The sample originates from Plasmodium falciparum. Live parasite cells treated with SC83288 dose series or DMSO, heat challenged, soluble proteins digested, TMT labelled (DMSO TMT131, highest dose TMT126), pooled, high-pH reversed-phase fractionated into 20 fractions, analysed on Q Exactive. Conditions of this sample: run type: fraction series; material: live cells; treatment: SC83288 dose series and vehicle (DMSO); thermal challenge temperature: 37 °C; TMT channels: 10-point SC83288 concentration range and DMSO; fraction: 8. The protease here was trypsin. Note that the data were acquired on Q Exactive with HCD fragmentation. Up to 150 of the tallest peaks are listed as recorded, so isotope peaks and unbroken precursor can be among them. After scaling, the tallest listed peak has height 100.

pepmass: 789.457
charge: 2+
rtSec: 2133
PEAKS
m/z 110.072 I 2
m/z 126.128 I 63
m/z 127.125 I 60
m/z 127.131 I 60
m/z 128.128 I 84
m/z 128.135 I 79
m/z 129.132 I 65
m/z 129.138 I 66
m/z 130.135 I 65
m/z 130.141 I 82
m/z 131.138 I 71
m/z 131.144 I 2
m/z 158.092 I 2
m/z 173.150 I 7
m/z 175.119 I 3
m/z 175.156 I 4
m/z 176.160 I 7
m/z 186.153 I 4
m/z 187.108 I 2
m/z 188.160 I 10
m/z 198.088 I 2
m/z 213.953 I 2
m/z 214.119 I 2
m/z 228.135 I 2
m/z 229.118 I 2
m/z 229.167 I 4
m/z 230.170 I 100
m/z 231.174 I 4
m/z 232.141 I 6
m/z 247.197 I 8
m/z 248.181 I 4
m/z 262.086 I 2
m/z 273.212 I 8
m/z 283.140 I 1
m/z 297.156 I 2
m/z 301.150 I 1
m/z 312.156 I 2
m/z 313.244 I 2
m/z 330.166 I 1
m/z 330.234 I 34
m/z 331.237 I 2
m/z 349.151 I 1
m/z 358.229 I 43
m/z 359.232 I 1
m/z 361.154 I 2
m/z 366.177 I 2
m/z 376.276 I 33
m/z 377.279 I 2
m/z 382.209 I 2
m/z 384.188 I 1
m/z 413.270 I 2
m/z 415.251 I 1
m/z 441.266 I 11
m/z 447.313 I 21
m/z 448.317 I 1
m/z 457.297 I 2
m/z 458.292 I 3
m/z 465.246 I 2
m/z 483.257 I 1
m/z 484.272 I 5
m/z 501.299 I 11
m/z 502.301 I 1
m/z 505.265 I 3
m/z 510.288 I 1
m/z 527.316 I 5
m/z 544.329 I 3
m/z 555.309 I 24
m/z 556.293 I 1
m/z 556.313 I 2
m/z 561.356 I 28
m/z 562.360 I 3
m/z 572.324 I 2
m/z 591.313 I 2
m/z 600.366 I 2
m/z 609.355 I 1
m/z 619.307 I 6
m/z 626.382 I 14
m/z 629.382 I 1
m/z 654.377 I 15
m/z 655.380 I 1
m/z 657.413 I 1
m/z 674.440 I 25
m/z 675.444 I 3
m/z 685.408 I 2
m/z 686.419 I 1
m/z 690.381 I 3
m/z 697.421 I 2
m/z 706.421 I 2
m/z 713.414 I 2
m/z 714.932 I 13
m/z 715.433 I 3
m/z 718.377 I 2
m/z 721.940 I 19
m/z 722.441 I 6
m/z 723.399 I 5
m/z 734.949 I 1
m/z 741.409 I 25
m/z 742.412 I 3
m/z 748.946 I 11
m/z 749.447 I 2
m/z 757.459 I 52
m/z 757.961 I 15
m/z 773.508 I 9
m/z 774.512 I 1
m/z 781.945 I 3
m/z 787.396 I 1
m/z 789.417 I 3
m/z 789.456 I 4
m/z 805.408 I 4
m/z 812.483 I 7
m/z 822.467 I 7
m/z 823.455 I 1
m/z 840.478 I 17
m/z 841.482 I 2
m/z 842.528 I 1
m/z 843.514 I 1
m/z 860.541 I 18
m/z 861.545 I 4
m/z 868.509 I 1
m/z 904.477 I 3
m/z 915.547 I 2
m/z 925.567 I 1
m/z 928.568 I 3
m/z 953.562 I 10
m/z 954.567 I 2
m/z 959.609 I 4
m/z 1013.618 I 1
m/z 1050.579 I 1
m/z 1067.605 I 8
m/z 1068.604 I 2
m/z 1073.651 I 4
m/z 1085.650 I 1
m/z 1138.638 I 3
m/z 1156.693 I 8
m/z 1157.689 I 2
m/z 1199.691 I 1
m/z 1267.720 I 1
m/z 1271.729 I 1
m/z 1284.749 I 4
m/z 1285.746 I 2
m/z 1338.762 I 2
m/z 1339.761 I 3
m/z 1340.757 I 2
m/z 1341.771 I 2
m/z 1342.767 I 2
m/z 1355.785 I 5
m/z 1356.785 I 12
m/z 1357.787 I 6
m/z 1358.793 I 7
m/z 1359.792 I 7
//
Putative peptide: [TMT6plex]-QM[Oxidation]NVSVINAK[TMT6plex] (prob. 0.99)
Modified residues: a TMT 6/10/11-plex tag on the N-terminus, oxidation on M2 and a TMT 6/10/11-plex tag on K10
Theoretical neutral mass: 1576.9013 Da
Matched intensity: 80%
Backbone bonds with an ion: 9 of 9
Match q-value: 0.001
Protein match: 60S ribosomal protein L32 (PF3D7_0903900, Q8I3B0)
Location: 114-123
Taxon: Plasmodium falciparum
Order not fixed by the main ion series: none
Matched peaks: y1 = 376.276; y2 = 447.313; y3 = 561.356; y4 = 674.440; y5 = 773.508; y6 = 860.541; y7 = 959.609; y8 = 1073.651; b1 = 358.229; b2 = 505.265; b3 = 619.307; b4 = 718.377; b5 = 805.408; b6 = 904.477; y3-NH3 = 544.329; y4-NH3 = 657.413; y6-H2O = 842.528; y6-NH3 = 843.514; y9-CH4SO = 1156.693; b2-CH4SO = 441.266; b3-CH4SO = 555.309; b4-CH4SO = 654.377; b5-CH4SO = 741.409; b5-H2O = 787.396; b6-CH4SO = 840.478; b7-CH4SO = 953.562; b8-CH4SO = 1067.605; b9-CH4SO = 1138.638; a1 = 330.234; a3 = 591.313; a4 = 690.381; precursor-CH4SO²⁺ = 757.459; precursor²⁺ = 789.456; internal NVS-H2O = 283.140; internal NVS = 301.150; internal M[Oxidation]NV = 361.154; intact tag = 230.170; tag reporter = 126.128; tag reporter = 127.125; tag reporter = 127.131; tag reporter = 128.128; tag reporter = 128.135; tag reporter = 129.132; tag reporter = 129.138; tag reporter = 130.135; tag reporter = 130.141; tag reporter = 131.138; tag reporter = 131.144; intact tag+i = 231.174; a1+i = 331.237; b1+i = 359.232; y1+i = 377.279; y2+i = 448.317; b3-CH4SO+i = 556.313; y3+i = 562.360; b4-CH4SO+i = 655.380; y4+i = 675.444; b5-CH4SO+i = 742.412; precursor-CH4SO²⁺+i = 757.961; y5+i = 774.512; b6-CH4SO+i = 841.482; y6+i = 861.545; b7-CH4SO+i = 954.567; b8-CH4SO+i = 1068.604; y9-CH4SO+i = 1157.689